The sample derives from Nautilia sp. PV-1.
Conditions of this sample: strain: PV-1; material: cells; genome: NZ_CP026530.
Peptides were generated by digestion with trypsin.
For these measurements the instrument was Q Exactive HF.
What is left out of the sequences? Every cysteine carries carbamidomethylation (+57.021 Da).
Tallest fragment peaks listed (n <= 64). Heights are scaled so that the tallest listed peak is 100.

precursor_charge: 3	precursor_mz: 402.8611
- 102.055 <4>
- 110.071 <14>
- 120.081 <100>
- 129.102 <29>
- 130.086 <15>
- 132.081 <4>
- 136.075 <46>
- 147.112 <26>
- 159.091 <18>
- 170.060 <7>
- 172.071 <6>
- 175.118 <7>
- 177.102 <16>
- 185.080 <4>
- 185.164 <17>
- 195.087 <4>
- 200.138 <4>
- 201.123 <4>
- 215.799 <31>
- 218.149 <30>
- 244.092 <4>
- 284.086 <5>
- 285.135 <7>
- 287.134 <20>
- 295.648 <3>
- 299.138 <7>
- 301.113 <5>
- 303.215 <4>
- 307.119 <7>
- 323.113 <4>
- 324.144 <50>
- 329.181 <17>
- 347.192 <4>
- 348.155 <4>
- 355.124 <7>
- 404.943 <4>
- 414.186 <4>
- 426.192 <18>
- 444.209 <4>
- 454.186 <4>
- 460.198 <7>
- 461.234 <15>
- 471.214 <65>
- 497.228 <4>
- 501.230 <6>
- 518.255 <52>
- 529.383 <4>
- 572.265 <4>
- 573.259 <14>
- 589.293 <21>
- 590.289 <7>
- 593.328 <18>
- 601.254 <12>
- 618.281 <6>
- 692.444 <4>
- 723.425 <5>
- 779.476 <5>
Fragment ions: 147.11 is y1, 218.15 is y2, 347.19 is y3, 461.23 is y4, 518.26 is y5, 589.29 is y6, 324.14 is b2, 471.21 is b3, 618.28 is b4, 129.10 is y1-H2O, 130.09 is y1-NH3, 200.14 is y2-H2O, 201.12 is y2-NH3, 329.18 is y3-H2O, 444.21 is y4-NH3, 501.23 is y5-NH3, 572.27 is y6-NH3, 590.29 is a4, 172.07 is int(GN), 244.09 is int(NE), 285.14 is int(HF), 301.11 is int(GNE), 102.06 is imm E, 110.07 is imm H, 120.08 is imm F, 159.09 is imm W
Best candidate: WHFFAGNEAK
Posterior probability: 0.99
Formula: C58H75N15O14 | Mass error: -0.3 ppm | Intensity explained: 63% | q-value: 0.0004 | Source protein: Peptidase M23B (NAMH_1549, B9L6F0) | Neutral mass: 1205.561 Da